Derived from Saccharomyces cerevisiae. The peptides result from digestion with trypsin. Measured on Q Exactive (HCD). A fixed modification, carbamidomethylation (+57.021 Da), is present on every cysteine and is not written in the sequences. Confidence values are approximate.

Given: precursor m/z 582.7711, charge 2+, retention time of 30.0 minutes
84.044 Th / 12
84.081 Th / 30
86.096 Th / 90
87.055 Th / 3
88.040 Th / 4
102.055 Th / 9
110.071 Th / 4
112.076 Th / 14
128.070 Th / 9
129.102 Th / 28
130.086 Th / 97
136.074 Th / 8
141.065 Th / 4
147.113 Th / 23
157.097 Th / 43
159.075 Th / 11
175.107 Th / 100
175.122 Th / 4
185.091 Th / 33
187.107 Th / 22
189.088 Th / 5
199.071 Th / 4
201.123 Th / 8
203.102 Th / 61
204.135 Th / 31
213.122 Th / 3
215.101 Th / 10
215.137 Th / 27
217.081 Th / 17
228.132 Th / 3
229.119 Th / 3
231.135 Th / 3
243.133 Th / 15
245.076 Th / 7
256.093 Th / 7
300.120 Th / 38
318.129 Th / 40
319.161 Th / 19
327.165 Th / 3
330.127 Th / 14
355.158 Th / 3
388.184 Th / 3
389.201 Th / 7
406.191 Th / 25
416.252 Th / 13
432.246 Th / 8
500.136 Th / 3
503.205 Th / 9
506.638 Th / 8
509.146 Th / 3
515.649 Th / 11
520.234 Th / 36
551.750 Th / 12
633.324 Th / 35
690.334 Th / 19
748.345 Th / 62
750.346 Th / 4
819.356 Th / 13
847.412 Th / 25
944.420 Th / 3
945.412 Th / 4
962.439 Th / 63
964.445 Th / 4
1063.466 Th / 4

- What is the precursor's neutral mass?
  First m/z − 1.00728, then × 2: 1163.528 Da.

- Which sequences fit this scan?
  TTDVDLNSDGK
Confidence: confident

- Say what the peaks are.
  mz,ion
175.107,a2
130.086,y1-NH3
86.096,immonium L/I
962.439,y9
748.345,y7
203.102,b2
318.129,b3
300.120,b3-H2O
520.234,y5
633.324,y6
185.091,b2-H2O
204.135,y2
84.081,immonium K-NH3
129.102,y1-H2O
847.412,y8
406.191,y4
147.113,y1
187.107,y2-NH3
319.161,y3
217.081,int. TD
330.127,int. DVD
215.101,int. DV
503.205,y5-NH3
201.123,int. DL-CO
189.088,int. TD-CO
199.071,int. TD-H2O
945.412,y9-NH3
88.040,immonium D
944.420,y9-H2O
87.055,immonium N
228.132,int. LN
388.184,y4-H2O
229.119,int. DL